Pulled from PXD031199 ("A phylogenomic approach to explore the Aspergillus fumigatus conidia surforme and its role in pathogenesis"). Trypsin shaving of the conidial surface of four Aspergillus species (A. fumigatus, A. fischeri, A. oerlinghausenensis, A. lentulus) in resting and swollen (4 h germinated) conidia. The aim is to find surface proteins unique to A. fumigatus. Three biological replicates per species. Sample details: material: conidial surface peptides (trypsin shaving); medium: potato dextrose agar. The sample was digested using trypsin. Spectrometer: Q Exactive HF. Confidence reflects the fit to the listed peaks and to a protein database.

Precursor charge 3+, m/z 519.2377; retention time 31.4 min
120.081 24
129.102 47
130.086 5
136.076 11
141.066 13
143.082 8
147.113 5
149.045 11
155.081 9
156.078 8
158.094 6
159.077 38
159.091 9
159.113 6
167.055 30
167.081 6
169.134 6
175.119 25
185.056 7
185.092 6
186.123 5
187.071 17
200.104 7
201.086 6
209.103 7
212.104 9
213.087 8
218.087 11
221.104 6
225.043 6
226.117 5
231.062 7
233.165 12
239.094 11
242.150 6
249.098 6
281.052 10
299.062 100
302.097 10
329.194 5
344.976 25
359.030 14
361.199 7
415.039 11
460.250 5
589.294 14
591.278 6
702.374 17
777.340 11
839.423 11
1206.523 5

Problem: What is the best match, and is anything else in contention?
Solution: DADDAASAHIEEGVR 99%

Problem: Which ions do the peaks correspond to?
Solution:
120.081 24 none
129.102 47 none
130.086 5 none
136.076 11 none
141.066 13 none
143.082 8 none
147.113 5 none
149.045 11 none
155.081 9 none
156.078 8 none
158.094 6 y1-NH3
159.077 38 a2
159.091 9 none
159.113 6 none
167.055 30 none
167.081 6 none
169.134 6 none
175.119 25 y1
185.056 7 none
185.092 6 none
186.123 5 none
187.071 17 b2
200.104 7 none
201.086 6 none
209.103 7 none
212.104 9 none
213.087 8 none
218.087 11 none
221.104 6 none
225.043 6 none
226.117 5 none
231.062 7 none
233.165 12 none
239.094 11 none
242.150 6 none
249.098 6 none
281.052 10 none
299.062 100 none
302.097 10 b3
329.194 5 none
344.976 25 none
359.030 14 none
361.199 7 none
415.039 11 none
460.250 5 y4
589.294 14 y5
591.278 6 none
702.374 17 y6
777.340 11 none
839.423 11 y7
1206.523 5 none